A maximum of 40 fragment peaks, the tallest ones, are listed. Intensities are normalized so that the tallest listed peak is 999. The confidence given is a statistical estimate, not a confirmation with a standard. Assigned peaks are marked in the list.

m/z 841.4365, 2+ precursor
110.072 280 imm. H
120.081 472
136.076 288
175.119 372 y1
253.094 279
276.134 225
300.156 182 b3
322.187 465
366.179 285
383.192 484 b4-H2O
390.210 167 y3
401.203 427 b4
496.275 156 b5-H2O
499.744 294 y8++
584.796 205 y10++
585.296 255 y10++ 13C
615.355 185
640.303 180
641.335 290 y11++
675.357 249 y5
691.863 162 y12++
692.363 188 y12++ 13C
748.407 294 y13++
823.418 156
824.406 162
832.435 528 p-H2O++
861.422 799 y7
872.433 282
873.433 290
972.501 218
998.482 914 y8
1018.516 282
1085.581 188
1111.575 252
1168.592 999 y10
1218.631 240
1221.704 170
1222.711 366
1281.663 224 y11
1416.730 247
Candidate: ADLTIGLHGEWVSQR
ID confidence: 99%
Modifications: none
Elemental formula: C74H116N22O23
Precursor mass error: +0.0 ppm
Bonds covered: 9 of 14
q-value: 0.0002
Order taken from the database: A1-D2, G6-L7, G9-E10, W11-V12, S13-Q14

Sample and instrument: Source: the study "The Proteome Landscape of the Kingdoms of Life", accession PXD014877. Conditions of this sample: organism: Gallus gallus; fraction: high-pH fraction 7. Peptides were generated by digestion with trypsin. Recorded with HCD fragmentation (instrument: Q Exactive).